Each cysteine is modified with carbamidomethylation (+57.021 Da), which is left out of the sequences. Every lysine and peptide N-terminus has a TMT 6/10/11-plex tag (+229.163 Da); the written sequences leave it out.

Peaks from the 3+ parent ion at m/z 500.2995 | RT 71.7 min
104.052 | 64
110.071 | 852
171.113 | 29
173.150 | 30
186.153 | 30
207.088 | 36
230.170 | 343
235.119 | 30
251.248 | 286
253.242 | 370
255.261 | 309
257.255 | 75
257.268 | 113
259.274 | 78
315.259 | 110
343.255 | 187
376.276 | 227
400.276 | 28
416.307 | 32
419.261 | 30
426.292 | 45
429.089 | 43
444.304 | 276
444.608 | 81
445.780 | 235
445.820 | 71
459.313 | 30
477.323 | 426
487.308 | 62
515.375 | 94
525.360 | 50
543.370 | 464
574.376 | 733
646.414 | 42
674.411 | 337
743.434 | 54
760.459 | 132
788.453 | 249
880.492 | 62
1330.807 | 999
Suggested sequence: ITVMNHPTK, probability 0.99
Mods: only the fixed ones; Molecular formula: C61[13C]8H117N15[15N]2O17S; Theoretical neutral mass: 1497.8743 Da; Precursor mass error: +1.6 ppm; Share of listed intensity explained: 61%; Bonds covered: 8 of 8; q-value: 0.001; From protein: Complement C3-like (A0A3Q2EAS2); Residues: 60-68; Species: Cyprinodon variegatus; Order not shown by the fragments: none
Matched peaks:
- imm. H, 110.071
- y3, 574.376
- b3, 543.370
- y2, 477.323
- tag ion, 230.170
- b4, 674.411
- b2, 444.304
- b5, 788.453
- y1, 376.276
- b1, 343.255
- a5, 760.459
- a1, 315.259
- a3, 515.375
- imm. M, 104.052
- b3-18, 525.360
- b2-18, 426.292
- a4, 646.414
- a2, 416.307
- internal HP, 235.119
- y2-18, 459.313

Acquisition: The sample originates from Cyprinodon variegatus. Protein cleavage by trypsin. Data acquired on LTQ Orbitrap Elite.